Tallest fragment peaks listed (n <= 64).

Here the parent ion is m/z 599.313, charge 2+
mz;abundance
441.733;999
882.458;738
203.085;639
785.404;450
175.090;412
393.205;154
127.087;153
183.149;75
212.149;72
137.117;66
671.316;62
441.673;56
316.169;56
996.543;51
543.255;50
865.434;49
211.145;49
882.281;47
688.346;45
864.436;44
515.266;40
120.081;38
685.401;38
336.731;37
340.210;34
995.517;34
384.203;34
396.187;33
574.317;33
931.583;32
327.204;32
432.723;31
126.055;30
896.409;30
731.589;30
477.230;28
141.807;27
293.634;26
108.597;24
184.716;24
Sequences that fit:
  AMLPPNSFQGK[+8.0142] [firm, 99%]
Modified residues: a heavy SILAC label on K11
Explained intensity: 83%
Backbone bonds with an ion: 6 of 10
Protein match: 2,4-dienoyl-CoA reductase [(3E)-enoyl-CoA-producing], mitochondrial (DECR1, Q16698)
Observed mass: 1196.611 Da
Order taken from the database: A1-M2, N6-F8, G10-K11
Assignments: 441.733 (y8++); 882.458 (y8); 203.085 (b2); 785.404 (y7); 175.090 (a2); 393.205 (y7++); 183.149 (LP-CO internal); 212.149 (y2); 137.117 (y1-H2O); 671.316 (PPNSFQ internal); 316.169 (b3); 543.255 (PPNSF internal); 865.434 (y8-NH3); 211.145 (LP internal); 688.346 (y6); 120.081 (imm F); 340.210 (y3); 384.203 (y7-H2O++); 396.187 (PPNS internal); 432.723 (y8-H2O++)

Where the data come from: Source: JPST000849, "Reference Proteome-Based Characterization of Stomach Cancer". The sample under study is from Homo sapiens. The enzyme used for digestion was trypsin. MS2 spectra: HCD, acquired on Q Exactive.